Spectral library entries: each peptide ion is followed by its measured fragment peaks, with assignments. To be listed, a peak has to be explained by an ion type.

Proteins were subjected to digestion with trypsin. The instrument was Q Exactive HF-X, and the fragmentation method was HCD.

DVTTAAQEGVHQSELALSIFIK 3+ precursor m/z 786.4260
129.104 , 7 <y(1)-18>
130.088 , 10 <y(1)-17>
147.115 , 14 <y(1)>
175.110 , 7 <int TT-28>
185.095 , 16 <int TT-18>
187.111 , 100 <a(2)>
203.105 , 10 <int TT>
215.106 , 52 <b(2)>
260.201 , 10 <y(2)>
298.145 , 10 <b(3)-18>
316.155 , 15 <b(3)>
399.192 , 21 <b(4)-18>
407.269 , 14 <y(3)>
470.235 , 12 <b(5)-18>
508.320 , 10 <y(9)-18(2+)>
607.394 , 8 <y(5)>
720.473 , 10 <y(6)>
771.451 , 12 <y(14)(2+)>
791.515 , 9 <y(7)>
835.978 , 7 <y(15)(2+)>
891.493 , 14 <y(16)-17(2+)>
935.520 , 44 <y(17)(2+)>
971.042 , 35 <y(18)(2+)>
1021.564 , 25 <y(19)(2+)>
1072.088 , 33 <y(20)(2+)>
1120.683 , 8 <y(10)>
1385.802 , 11 <y(12)>
Certainty: 99%

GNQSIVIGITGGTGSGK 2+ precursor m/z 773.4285
101.073 , 15 <imm Q>
129.104 , 13 <y(1)-18>
147.115 , 7 <y(1)>
172.074 , 11 <b(2)>
188.106 , 6 <int QS-28>
198.091 , 6 <int QS-18>
204.138 , 5 <y(2)>
216.101 , 21 <int QS>
243.112 , 7 <int NQ>
283.108 , 10 <b(3)-17>
291.171 , 4 <y(3)>
300.134 , 17 <b(3)>
348.195 , 10 <y(4)>
369.156 , 19 <b(4)-18>
370.140 , 8 <b(4)-17>
387.168 , 17 <b(4)>
449.246 , 6 <y(5)>
472.259 , 7 <a(5)>
482.243 , 22 <b(5)-18>
483.231 , 9 <b(5)-17>
500.255 , 11 <b(5)>
506.265 , 10 <y(6)>
563.287 , 27 <y(7)>
581.316 , 12 <b(6)-18>
582.300 , 11 <b(6)-17>
599.324 , 10 <b(6)>
664.336 , 40 <y(8)>
695.388 , 6 <b(7)-17>
712.410 , 5 <b(7)>
777.421 , 16 <y(9)>
816.428 , 5 <y(10)-18>
834.443 , 100 <y(10)>
947.529 , 67 <y(11)>
1046.599 , 73 <y(12)>
1159.686 , 16 <y(13)>
1246.717 , 15 <y(14)>
Certainty: 99%